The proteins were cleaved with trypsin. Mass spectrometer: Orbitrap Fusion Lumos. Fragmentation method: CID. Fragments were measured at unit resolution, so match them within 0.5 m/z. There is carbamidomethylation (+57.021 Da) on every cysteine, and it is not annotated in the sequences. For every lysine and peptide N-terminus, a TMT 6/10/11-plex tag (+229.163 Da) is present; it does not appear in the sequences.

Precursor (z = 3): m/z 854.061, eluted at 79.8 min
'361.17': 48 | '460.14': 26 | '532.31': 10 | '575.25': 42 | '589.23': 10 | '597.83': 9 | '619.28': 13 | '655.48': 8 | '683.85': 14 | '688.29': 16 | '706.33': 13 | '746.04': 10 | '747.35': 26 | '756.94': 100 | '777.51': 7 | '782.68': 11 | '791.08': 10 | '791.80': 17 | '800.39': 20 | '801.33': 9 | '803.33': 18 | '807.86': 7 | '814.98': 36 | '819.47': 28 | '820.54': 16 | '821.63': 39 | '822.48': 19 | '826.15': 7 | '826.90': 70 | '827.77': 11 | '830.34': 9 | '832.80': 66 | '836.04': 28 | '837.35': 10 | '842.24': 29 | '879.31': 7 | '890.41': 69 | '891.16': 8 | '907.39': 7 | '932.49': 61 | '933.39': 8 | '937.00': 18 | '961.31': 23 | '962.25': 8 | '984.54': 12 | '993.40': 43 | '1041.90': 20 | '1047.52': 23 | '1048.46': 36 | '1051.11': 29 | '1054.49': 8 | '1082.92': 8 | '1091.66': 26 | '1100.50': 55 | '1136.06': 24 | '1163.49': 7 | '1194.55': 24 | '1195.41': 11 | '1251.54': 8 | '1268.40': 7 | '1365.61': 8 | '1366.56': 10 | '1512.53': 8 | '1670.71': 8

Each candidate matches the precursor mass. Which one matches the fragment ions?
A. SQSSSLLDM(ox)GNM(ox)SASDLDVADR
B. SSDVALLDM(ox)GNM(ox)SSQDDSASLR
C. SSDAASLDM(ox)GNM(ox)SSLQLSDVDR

Selected: A, SQSSSLLDM(ox)GNM(ox)SASDLDVADR. Ion matches (b and y): 25 for A, 1 for B and 2 for C.

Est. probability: 99%
Assigned peaks: y3 361.17 | y4 460.14 | b3 532.31 | y5 575.25 | y11-H2O 2+ 589.23 | b4 619.28 | y12 2+ 655.48 | y6 688.29 | b5 706.33 | b12 2+ 756.94 | b13-H2O 2+ or b13-NH3 2+ 791.80 | b13 2+ 800.39 | y7 803.33 | y15 2+ 814.98 | b6 819.47 | b6 isotope 820.54 | b14-H2O 2+ 826.90 | b14 2+ 836.04 | b15 2+ 879.31 | y8 890.41 | b7 932.49 | b7 isotope 933.39 | b16 2+ 937.00 | y9 961.31 | y9 isotope 962.25 | b17-H2O 2+ 984.54 | b17 2+ 993.40 | b18-H2O 2+ 1041.90 | b8 1047.52 | y10 1048.46 | b18 2+ 1051.11 | b19-H2O 2+ 1091.66 | b19 2+ 1100.50 | b20 2+ 1136.06 | b9 1194.55 | b10 1251.54 | b11 1365.61 | y13 1366.56 | b12 1512.53 | b14 1670.71